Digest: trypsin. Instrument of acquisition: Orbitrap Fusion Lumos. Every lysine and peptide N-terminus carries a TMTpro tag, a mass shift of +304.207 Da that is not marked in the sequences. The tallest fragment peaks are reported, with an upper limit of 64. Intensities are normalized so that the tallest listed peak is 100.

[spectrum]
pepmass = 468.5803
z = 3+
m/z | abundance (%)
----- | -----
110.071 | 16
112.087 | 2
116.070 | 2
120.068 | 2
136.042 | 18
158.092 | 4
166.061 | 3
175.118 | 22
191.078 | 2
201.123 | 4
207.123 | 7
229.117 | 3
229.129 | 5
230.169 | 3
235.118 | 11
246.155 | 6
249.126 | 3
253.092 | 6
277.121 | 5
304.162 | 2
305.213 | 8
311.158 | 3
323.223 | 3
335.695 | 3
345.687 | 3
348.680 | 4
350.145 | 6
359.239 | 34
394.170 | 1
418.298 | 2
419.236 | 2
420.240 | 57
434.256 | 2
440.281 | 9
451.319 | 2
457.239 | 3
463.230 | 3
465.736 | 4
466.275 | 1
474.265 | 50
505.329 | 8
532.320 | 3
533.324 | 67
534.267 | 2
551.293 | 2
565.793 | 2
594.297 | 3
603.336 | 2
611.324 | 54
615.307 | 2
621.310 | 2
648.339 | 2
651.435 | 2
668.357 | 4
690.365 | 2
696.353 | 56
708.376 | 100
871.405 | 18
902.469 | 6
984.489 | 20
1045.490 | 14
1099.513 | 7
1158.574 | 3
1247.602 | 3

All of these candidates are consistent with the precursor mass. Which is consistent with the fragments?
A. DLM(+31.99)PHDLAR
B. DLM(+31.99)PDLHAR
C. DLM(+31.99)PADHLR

A. b and y ions matched in the spectrum: 15 for A, 11 for B and 9 for C.

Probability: 0.90
Assigned peaks: 175.118 [y1] | 246.155 [y2] | 359.239 [y3] | 474.265 [y4] | 611.324 [y5] | 708.376 [y6] | 871.405 [y7] | 984.489 [y8] | 420.240 [b1] | 533.324 [b2] | 696.353 [b3] | 465.736 [b5++] | 1045.490 [b6] | 1158.574 [b7] | 615.307 [b8++] | 158.092 [y1-NH3] | 229.129 [y2-NH3] | 457.239 [y4-NH3] | 594.297 [y5-NH3] | 690.365 [y6-H2O] | 345.687 [y6-H2O++] | 505.329 [a2] | 668.357 [a3] | 201.123 [internal DL-CO] | 207.123 [internal PH-CO] | 229.117 [internal DL] | 235.118 [internal PH] | 249.126 [internal LM(+31.99)-CO] | 253.092 [internal HD] | 277.121 [internal LM(+31.99)] | 350.145 [internal PHD] | 463.230 [internal PHDL] | 534.267 [internal PHDLA] | 110.071 [Imm-H] | 112.087 [Imm-R-NH3] | 305.213 [whole tag]